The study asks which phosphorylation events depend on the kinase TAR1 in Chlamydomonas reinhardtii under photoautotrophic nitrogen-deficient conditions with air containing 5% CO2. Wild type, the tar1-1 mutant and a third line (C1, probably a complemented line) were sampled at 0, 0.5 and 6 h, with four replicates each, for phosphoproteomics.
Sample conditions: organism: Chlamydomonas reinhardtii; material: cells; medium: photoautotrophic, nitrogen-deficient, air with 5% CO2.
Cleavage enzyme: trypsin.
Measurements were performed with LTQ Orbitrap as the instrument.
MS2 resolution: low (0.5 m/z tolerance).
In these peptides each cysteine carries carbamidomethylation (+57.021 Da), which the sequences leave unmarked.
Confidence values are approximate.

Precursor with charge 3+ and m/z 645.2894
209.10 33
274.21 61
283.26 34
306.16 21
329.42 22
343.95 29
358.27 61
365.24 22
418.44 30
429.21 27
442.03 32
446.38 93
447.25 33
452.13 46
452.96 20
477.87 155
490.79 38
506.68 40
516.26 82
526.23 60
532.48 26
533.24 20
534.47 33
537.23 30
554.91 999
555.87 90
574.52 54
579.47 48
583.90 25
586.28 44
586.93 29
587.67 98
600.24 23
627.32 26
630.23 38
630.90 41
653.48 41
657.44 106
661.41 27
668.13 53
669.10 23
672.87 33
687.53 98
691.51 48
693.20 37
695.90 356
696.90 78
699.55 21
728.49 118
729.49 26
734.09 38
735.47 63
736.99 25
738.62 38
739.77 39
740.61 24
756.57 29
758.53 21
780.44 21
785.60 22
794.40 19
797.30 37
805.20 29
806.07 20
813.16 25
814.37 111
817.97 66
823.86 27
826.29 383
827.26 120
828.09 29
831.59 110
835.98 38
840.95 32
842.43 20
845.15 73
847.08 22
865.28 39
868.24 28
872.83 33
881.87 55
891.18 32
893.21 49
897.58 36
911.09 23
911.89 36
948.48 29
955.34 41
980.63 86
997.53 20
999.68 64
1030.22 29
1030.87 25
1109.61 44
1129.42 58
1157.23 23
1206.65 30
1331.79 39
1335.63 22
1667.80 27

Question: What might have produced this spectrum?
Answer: HAS[Phospho]PAPGQPGPEAGPGGDVR
Estimated confidence: 99%

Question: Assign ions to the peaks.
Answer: y12^2+ or b12-H3PO4^2+ (554.91) | b8 (826.29) | y15^2+ or b16-H3PO4^2+ (695.90) | y10^2+ (477.87) | b8 isotope (827.26) | y8 (728.49) | y18-H3PO4^2+ (814.37) | y7 (657.44) | y4 (446.38) | b10 (980.63) | a5 (516.26) | y2 (274.21) | b3-H2O (358.27) | b5-H2O (526.23) | b2 (209.10) | y4 isotope (447.25) | b10-H3PO4^2+ (442.03) | b12 (1206.65) | y8 isotope (729.49)

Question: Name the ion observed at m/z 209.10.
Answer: Peak at m/z 209.10, assigned b2: the first 2 residues (HA), charge 1+.

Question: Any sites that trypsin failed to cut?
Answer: It has none.

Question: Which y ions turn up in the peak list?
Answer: y2, y4, y7, y8 and y10.

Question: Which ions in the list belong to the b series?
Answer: b2, b8, b10 and b12.